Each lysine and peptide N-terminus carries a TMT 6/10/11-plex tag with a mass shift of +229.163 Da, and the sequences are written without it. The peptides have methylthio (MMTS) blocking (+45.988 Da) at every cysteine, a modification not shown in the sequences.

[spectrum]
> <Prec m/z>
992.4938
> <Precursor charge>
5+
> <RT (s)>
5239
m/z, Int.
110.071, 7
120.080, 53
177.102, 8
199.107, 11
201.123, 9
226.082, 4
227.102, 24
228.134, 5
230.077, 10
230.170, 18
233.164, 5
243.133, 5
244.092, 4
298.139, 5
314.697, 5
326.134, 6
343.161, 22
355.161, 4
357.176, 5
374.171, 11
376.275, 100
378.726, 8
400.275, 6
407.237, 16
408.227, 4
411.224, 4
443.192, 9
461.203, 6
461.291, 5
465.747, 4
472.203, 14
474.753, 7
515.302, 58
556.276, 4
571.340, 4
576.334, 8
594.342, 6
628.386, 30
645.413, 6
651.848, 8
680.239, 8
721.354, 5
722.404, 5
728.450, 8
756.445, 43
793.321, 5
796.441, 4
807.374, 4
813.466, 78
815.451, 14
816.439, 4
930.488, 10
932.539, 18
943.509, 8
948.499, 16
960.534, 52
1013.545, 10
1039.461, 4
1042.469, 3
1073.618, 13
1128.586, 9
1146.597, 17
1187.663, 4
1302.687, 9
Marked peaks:
y1 +K 376.275
y2 +W(diox) 594.342
y3 +Q 722.404
y5 +PE 948.499
y5(2+) 474.753
y7 +PT 1146.597
b2 +GL 400.275
b3 +D 515.302
b4 +L 628.386
b5 +Q 756.445
b6 +G 813.466
b7 +F 960.534
b8 +L 1073.618
b9 +N 1187.663
b10 +D 1302.687
y2-H2O 576.334
y5-H2O 930.488
y5-H2O(2+) 465.747
y7-H2O 1128.586
b6-NH3 796.441
b7-NH3 943.509
a5 728.450
a7 932.539
internal-PT 199.107
internal-SI 201.123
internal-EN-H2O 226.082
internal-PE 227.102
internal-LN 228.134
internal-ND 230.077
internal-LE 243.133
internal-EN 244.092
internal-APE 298.139
internal-LND 343.161
internal-PEQ 355.161
internal-DLQ 357.176
internal-PEF 374.171
internal-PEFS 461.203
internal-NDLE 472.203
internal-PEFSIF 721.354
imm H 110.071
imm F 120.080
tag ion 230.170
Candidate: GLDLQGFLNDLENAPEFSIFVLHACAHNPTGTDPTPEQW(diox)K, 40%; other, 60%
Observed mass: 4957.433 Da

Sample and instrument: Origin (species): Mus musculus. Experimental condition: strain: C57BL/6J; material: quadriceps muscle; extract: TiO2 phosphopeptide enrichment (acetyl-lysine flow-through); sex: male; mixed groups: young, aged, aged + Corylin, pooled reference. Enzymatic digestion was performed using trypsin. Instrument used: Orbitrap Fusion Lumos.